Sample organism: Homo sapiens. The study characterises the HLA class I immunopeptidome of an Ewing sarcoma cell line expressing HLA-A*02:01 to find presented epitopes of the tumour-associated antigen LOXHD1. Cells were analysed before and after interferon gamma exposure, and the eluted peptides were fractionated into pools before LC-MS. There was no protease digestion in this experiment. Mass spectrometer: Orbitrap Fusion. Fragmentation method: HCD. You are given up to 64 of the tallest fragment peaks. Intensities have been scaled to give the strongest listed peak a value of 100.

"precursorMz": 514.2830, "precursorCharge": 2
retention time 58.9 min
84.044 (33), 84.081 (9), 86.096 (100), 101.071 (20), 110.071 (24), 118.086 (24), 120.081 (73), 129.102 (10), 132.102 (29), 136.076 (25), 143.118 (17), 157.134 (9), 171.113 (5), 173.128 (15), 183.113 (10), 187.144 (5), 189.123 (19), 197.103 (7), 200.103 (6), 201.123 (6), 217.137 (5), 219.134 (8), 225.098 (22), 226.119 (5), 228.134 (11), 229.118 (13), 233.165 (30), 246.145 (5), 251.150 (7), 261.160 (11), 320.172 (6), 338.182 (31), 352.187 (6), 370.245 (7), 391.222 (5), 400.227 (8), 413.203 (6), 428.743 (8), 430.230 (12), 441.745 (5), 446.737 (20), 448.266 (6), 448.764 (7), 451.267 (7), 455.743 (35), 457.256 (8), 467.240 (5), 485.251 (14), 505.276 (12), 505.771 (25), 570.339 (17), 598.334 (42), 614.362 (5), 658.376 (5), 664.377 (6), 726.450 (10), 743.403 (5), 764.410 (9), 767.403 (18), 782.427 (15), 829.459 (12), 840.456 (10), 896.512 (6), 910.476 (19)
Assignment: FLSHLPSQV (confidence 99%)
PTMs: none | Molecular formula: C48H74N12O13 | Monoisotopic mass: 1026.5498 Da | Precursor error: +1.6 ppm | Intensity explained: 73% | Bonds covered: 5 of 8 | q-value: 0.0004 | Observed mass: 1026.551 Da
Assignments: 86.096 (immonium L/I), 120.081 (immonium F), 598.334 (b5), 455.743 (b8++), 84.044 (immonium Q-NH3), 338.182 (int(LSH)), 233.165 (a2), 505.771 (precursor-NH3++), 110.071 (immonium H), 118.086 (y1), 225.098 (int(SH)), 101.071 (immonium Q), 446.737 (b8-H2O++), 910.476 (b8), 767.403 (y7), 570.339 (a5), 782.427 (b7), 173.128 (int(LS-CO)), 485.251 (b4), 229.118 (y2-NH3), 430.230 (y4), 505.276 (precursor-H2O++), 261.160 (b2), 228.134 (y2-H2O), 183.113 (int(LS-H2O)), 764.410 (b7-H2O), 457.256 (a4), 451.267 (int(LSHL)), 251.150 (int(HL)), 197.103 (int(SH-CO)), 413.203 (y4-NH3), 201.123 (int(LS)), 320.172 (int(LSH-H2O)), 246.145 (y2), 467.240 (b4-H2O)